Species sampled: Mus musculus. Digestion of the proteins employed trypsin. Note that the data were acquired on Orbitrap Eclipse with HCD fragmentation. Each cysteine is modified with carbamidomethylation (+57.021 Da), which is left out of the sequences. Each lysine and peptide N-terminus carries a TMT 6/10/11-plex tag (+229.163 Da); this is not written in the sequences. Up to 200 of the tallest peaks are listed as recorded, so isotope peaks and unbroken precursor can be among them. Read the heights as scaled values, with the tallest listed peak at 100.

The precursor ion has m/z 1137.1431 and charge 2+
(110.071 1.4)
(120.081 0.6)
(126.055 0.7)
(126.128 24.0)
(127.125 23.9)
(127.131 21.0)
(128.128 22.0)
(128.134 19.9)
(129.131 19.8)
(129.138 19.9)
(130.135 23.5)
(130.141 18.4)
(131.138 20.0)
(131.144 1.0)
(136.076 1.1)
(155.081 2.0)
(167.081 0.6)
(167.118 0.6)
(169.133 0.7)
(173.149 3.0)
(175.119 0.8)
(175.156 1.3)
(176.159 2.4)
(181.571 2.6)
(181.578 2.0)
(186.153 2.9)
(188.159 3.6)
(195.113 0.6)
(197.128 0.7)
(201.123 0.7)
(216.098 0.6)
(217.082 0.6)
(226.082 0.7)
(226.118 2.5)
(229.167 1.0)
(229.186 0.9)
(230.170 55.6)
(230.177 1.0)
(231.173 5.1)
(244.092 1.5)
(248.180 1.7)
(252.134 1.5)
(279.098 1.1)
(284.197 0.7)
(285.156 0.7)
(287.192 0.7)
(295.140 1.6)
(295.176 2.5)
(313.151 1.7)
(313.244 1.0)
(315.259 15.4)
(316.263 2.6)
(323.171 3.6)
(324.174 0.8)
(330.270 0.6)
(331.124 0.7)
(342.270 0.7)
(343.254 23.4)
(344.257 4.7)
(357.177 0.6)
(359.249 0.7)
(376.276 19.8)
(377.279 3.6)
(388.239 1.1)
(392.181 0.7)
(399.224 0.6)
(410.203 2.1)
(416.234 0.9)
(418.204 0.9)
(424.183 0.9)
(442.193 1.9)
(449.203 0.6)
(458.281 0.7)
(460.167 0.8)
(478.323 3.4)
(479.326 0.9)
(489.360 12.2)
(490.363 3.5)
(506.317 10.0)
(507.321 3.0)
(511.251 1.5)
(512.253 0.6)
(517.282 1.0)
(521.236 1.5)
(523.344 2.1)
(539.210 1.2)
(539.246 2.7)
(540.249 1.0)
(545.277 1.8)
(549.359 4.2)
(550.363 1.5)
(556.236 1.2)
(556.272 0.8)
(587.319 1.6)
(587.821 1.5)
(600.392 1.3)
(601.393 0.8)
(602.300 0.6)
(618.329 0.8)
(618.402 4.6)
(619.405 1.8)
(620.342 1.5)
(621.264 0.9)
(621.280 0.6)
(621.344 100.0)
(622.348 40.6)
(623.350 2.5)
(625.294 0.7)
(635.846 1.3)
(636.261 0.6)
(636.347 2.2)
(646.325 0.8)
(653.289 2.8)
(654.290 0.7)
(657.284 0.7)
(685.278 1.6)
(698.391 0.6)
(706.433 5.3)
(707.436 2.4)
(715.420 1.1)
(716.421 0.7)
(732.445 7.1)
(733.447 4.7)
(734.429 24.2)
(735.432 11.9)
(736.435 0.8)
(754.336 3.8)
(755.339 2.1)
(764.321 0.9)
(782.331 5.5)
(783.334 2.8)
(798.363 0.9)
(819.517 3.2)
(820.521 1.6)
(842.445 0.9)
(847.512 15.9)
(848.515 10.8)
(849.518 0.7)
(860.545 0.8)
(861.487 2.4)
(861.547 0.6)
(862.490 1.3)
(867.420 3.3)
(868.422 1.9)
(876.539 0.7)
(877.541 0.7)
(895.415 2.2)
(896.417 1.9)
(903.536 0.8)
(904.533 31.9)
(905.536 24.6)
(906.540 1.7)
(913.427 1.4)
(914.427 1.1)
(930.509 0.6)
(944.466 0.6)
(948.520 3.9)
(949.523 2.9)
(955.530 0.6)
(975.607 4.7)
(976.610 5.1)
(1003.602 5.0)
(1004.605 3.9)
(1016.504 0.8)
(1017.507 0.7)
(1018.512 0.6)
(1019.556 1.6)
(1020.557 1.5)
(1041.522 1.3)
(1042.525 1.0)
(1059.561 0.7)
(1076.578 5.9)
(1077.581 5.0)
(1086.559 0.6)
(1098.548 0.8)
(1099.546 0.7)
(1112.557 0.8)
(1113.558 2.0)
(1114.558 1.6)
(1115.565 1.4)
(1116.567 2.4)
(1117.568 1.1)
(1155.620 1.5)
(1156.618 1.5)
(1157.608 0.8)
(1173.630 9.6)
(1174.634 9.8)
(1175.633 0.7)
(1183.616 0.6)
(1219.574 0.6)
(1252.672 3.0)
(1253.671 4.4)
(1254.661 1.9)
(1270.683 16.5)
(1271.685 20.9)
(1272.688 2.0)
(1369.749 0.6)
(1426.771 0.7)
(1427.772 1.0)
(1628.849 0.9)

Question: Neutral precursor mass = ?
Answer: 2272.272 Da, from (m/z − 1.00728) × 2.

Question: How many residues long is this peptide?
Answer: Length: 17 residues.

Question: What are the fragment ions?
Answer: 376.28 = y1; 489.36 = y2; 618.40 = y3; 732.45 = y4; 861.49 = y5; 948.52 = y6; 1019.56 = y7; 1076.58 = y8; 1173.63 = y9; 587.32 = y9++; 1270.68 = y10; 635.85 = y10++; 1369.75 = y11; 1426.77 = y12; 343.25 = b1; 506.32 = b2; 621.34 = b3; 734.43 = b4; 847.51 = b5; 904.53 = b6; 1003.60 = b7; 359.25 = y1-NH3; 600.39 = y3-H2O; 715.42 = y4-NH3; 930.51 = y6-H2O; 1059.56 = y8-NH3; 1155.62 = y9-H2O; 1252.67 = y10-H2O; 315.26 = a1; 478.32 = a2; 706.43 = a4; 819.52 = a5; 876.54 = a6; 975.61 = a7; 155.08 = PG internal; 167.12 = PP-CO internal; 169.13 = VP-CO internal; 195.11 = PP internal; 197.13 = VP internal; 216.10 = GAS internal; 217.08 = SE internal; 226.08 = EN-H2O internal; 226.12 = PGA internal; 244.09 = EN internal; 252.13 = PPG internal; 279.10 = YD internal; 284.20 = ILG internal; 313.15 = PGAS internal; 323.17 = PPGA internal; 331.12 = SEN internal; 357.18 = NEL internal; 392.18 = YDI internal; 399.22 = DILG internal; 410.20 = PPGAS internal; 442.19 = PGASE internal; 460.17 = SENE internal; 539.25 = PPGASE internal; 556.24 = PGASEN internal; 136.08 = imm. Y; 230.17 = tag ion; 126.13 = reporter; 127.13 = reporter; 127.13 = reporter; 128.13 = reporter; 128.13 = reporter; 129.13 = reporter; 129.14 = reporter; 130.14 = reporter; 130.14 = reporter; 131.14 = reporter; 131.14 = reporter; 231.17 = tag ion isotope; 316.26 = a1 isotope; 324.17 = PPGA internal isotope; 344.26 = b1 isotope; 377.28 = y1 isotope; 479.33 = a2 isotope; 490.36 = y2 isotope; 507.32 = b2 isotope; 540.25 = PPGASE internal isotope; 587.82 = y9++ isotope; 601.39 = y3-H2O isotope; 619.41 = y3 isotope; 622.35 = b3 isotope; 623.35 = b3 2nd isotope; 707.44 = a4 isotope; 716.42 = y4-NH3 isotope; 733.45 = y4 isotope; 735.43 = b4 isotope; 736.44 = b4 2nd isotope; 820.52 = a5 isotope; 848.52 = b5 isotope; 849.52 = b5 2nd isotope; 862.49 = y5 isotope; 877.54 = a6 isotope; 905.54 = b6 isotope; 906.54 = b6 2nd isotope; 949.52 = y6 isotope; 976.61 = a7 isotope; 1004.61 = b7 isotope; 1020.56 = y7 isotope; 1077.58 = y8 isotope; 1156.62 = y9-H2O isotope; 1174.63 = y9 isotope; 1175.63 = y9 2nd isotope; 1253.67 = y10-H2O isotope; 1271.69 = y10 isotope; 1272.69 = y10 2nd isotope; 1427.77 = y12 isotope

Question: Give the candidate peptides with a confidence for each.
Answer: LYDILGVPPGASENELK
ID confidence: 0.99

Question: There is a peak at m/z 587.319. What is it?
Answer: The ion y9++ accounts for m/z 587.319: the last 9 residues (PGASENELK), charge 2+.

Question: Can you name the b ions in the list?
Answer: b1, b2, b3, b4, b5, b6 and b7.

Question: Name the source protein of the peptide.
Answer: DnaJ homolog subfamily A member 2 (Dnaja2, Q9QYJ0), residues 9 to 25.

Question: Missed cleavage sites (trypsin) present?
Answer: No missed cleavages.